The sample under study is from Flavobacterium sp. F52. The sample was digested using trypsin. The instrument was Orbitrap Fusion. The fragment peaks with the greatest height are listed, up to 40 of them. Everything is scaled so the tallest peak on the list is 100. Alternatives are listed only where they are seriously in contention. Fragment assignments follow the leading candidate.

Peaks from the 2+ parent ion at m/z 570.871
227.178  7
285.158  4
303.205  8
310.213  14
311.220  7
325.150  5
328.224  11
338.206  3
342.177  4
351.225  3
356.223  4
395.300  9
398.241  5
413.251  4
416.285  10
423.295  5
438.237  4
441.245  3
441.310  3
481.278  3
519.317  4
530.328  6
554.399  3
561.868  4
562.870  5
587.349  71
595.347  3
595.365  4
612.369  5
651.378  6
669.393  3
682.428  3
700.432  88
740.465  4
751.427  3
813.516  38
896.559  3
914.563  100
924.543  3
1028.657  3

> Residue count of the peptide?
It has 11 residues.

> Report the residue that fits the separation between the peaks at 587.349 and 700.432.
The distance between the peaks is 113.083, which fits the residue mass of leucine or isoleucine (L/I), 113.084.

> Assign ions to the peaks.
914.563 is y9, 700.432 is y7, 587.349 is y6, 813.516 is y8, 310.213 is b3-H2O, 328.224 is b3, 416.285 is y4, 303.205 is y3, 227.178 is b2, 530.328 is y5, 423.295 is b4-H2O, 398.241 is int. LLGN, 561.868 is precursor-H2O²⁺, 342.177 is int. GNLG, 896.559 is y9-H2O, 441.310 is b4

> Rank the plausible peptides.
LITLLGNLGVK (confidence 99%)

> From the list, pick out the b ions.
b2, b3 and b4.

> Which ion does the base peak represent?
The signal at m/z 914.563 corresponds to y9, namely the last 9 residues (TLLGNLGVK), charge 1+.

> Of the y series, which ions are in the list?
y3, y4, y5, y6, y7, y8 and y9.